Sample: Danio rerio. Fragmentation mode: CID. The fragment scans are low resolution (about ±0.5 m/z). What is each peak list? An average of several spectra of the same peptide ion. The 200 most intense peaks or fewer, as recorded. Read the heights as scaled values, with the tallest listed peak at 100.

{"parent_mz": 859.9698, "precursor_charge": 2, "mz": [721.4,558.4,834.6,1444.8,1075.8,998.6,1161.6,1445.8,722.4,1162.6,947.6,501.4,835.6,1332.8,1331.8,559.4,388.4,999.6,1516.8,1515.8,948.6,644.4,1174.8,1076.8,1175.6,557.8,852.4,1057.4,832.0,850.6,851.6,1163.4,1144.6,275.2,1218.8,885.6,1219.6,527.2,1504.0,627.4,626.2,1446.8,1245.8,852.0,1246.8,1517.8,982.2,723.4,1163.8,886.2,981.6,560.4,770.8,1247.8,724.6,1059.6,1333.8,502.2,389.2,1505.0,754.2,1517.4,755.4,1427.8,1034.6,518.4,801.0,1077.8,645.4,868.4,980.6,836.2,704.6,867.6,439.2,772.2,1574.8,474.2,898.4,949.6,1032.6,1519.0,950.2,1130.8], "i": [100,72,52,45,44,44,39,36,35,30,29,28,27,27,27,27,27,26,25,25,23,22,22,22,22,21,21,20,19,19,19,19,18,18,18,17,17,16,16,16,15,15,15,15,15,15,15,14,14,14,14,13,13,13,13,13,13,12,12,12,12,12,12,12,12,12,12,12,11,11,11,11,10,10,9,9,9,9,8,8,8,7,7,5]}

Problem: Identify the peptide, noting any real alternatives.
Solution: SQEEAVQLLYGLIAGK (confidence 99%)

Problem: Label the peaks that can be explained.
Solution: y7+ 721.4, y6+ 558.4, y8+ 834.6, b13+ 1444.8, y10+ 1075.8, b9+ 998.6, b10+ 1161.6, b13+ isotope 1445.8, y7+ isotope 722.4, b10+ isotope 1162.6, y9+ 947.6, y5+ 501.4, y8+ isotope 835.6, b12+ isotope 1332.8, b12+ 1331.8, y6+ isotope 559.4, y4+ 388.4, b9+ isotope 999.6, b14+ isotope 1516.8, b14+ 1515.8, y9+ isotope 948.6, b6+ 644.4, y11+ 1174.8, y10+ isotope 1076.8, b10-NH3+ 1144.6, y3+ 275.2, b11+ 1218.8, b8+ 885.6, b5-H2O+ 527.2, y14+ 1504.0, b6-NH3+ 627.4, y12+ 1245.8, y12+ isotope 1246.8, b9-NH3+ 981.6, y5+ isotope 502.2, y14+ isotope 1505.0, b13-NH3+ 1427.8, b6+ isotope 645.4, b8-NH3+ 868.4, b9-H2O+ 980.6, b4+ 474.2